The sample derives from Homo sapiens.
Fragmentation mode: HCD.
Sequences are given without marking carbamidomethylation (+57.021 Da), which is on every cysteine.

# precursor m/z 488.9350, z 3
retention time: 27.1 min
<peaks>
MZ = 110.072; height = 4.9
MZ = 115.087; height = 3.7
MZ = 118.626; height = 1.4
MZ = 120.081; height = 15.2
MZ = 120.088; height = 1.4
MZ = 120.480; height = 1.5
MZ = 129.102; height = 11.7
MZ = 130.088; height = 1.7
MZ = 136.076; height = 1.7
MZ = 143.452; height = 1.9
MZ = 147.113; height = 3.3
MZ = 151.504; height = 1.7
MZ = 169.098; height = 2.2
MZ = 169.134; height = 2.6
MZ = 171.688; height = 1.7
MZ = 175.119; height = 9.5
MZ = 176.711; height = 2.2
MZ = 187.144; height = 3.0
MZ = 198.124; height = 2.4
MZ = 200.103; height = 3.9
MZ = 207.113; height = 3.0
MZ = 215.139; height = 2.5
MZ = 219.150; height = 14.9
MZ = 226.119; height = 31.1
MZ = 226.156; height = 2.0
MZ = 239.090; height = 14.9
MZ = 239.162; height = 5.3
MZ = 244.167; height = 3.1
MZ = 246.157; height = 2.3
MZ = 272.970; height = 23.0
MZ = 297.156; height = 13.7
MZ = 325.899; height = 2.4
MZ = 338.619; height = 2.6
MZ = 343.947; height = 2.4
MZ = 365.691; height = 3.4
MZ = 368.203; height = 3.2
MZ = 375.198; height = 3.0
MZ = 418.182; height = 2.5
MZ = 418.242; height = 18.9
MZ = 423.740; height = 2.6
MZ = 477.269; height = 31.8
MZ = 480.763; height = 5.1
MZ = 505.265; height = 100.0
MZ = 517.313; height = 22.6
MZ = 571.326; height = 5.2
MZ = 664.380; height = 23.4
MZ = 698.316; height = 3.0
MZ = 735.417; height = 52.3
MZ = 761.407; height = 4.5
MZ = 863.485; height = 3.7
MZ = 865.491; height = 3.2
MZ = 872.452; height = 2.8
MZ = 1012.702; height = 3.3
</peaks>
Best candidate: RPNHPQAFVGSVR
Probability correct: 99%
Modifications: none
Theoretical neutral mass: 1463.7746 Da
Bonds covered: 8 of 12
Protein: Thyroid transcription factor 1-associated protein 26 (CCDC59, Q9P031)
Protein's organism: Homo sapiens
Residues whose order the peaks leave open: R1-N3, G10-V12
Annotation:
<peaks>
MZ = 110.072; height = 4.9; label = immonium H
MZ = 115.087; height = 3.7; label = n/a
MZ = 118.626; height = 1.4; label = n/a
MZ = 120.081; height = 15.2; label = immonium F
MZ = 120.088; height = 1.4; label = n/a
MZ = 120.480; height = 1.5; label = n/a
MZ = 129.102; height = 11.7; label = n/a
MZ = 130.088; height = 1.7; label = n/a
MZ = 136.076; height = 1.7; label = n/a
MZ = 143.452; height = 1.9; label = n/a
MZ = 147.113; height = 3.3; label = n/a
MZ = 151.504; height = 1.7; label = n/a
MZ = 169.098; height = 2.2; label = n/a
MZ = 169.134; height = 2.6; label = n/a
MZ = 171.688; height = 1.7; label = n/a
MZ = 175.119; height = 9.5; label = y1
MZ = 176.711; height = 2.2; label = n/a
MZ = 187.144; height = 3.0; label = n/a
MZ = 198.124; height = 2.4; label = internal-PQ-28
MZ = 200.103; height = 3.9; label = internal-QA
MZ = 207.113; height = 3.0; label = n/a
MZ = 215.139; height = 2.5; label = n/a
MZ = 219.150; height = 14.9; label = n/a
MZ = 226.119; height = 31.1; label = internal-PQ
MZ = 226.156; height = 2.0; label = n/a
MZ = 239.090; height = 14.9; label = n/a
MZ = 239.162; height = 5.3; label = n/a
MZ = 244.167; height = 3.1; label = n/a
MZ = 246.157; height = 2.3; label = n/a
MZ = 272.970; height = 23.0; label = n/a
MZ = 297.156; height = 13.7; label = internal-PQA
MZ = 325.899; height = 2.4; label = n/a
MZ = 338.619; height = 2.6; label = n/a
MZ = 343.947; height = 2.4; label = n/a
MZ = 365.691; height = 3.4; label = b6(2+)
MZ = 368.203; height = 3.2; label = b3
MZ = 375.198; height = 3.0; label = n/a
MZ = 418.182; height = 2.5; label = n/a
MZ = 418.242; height = 18.9; label = y4
MZ = 423.740; height = 2.6; label = n/a
MZ = 477.269; height = 31.8; label = a4
MZ = 480.763; height = 5.1; label = y9(2+)
MZ = 505.265; height = 100.0; label = b4
MZ = 517.313; height = 22.6; label = y5
MZ = 571.326; height = 5.2; label = n/a
MZ = 664.380; height = 23.4; label = y6
MZ = 698.316; height = 3.0; label = n/a
MZ = 735.417; height = 52.3; label = y7
MZ = 761.407; height = 4.5; label = n/a
MZ = 863.485; height = 3.7; label = y8
MZ = 865.491; height = 3.2; label = n/a
MZ = 872.452; height = 2.8; label = n/a
MZ = 1012.702; height = 3.3; label = n/a
</peaks>